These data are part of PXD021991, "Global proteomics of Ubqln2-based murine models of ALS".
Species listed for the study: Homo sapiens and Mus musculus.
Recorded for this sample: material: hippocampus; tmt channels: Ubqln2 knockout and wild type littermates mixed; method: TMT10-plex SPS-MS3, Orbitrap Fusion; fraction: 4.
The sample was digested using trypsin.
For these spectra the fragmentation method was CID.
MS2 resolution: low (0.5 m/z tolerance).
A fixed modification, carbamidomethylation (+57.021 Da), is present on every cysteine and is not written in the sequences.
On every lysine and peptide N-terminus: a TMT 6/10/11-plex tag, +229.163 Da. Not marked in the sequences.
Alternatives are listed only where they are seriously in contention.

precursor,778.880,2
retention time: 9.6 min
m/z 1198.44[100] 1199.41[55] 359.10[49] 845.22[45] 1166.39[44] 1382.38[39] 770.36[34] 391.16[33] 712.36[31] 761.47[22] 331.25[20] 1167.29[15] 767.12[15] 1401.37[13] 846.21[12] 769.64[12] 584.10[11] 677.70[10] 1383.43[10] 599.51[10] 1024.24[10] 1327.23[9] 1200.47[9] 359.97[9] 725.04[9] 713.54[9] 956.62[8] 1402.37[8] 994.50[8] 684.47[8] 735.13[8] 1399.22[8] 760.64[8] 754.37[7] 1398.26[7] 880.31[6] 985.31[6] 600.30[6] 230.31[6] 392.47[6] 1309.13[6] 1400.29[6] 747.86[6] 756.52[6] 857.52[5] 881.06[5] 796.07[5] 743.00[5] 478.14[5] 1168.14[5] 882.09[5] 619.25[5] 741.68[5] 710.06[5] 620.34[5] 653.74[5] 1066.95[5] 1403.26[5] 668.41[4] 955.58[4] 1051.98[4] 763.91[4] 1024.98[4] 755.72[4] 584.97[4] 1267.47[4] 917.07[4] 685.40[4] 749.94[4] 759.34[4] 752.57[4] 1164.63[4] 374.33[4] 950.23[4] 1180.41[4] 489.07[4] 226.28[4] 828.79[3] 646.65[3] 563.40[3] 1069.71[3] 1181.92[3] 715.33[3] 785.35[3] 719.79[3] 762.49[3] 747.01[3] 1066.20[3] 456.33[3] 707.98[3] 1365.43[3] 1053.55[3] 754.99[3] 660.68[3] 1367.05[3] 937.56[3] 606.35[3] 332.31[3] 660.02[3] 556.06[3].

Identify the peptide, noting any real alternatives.
EPQQPAGGGDTDR
Confidence in the match: firm, 99%

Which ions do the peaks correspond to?
1198.44 y12; 1199.41 y12 isotope; 359.10 b1; 845.22 y9; 1166.39 b10; 1382.38 b12; 391.16 y3; 712.36 b4; 331.25 a1; 1167.29 b10 isotope; 846.21 y9 isotope; 769.64 p-H2O^2; 584.10 b3; 1383.43 b12 isotope; 599.51 y12^2; 359.97 b1 isotope; 713.54 b4 isotope; 994.50 b8; 880.31 b6; 584.97 b3 isotope; 1267.47 b11; 1180.41 y12-H2O; 489.07 y4-NH3; 456.33 b2; 1365.43 b12-NH3; 937.56 b7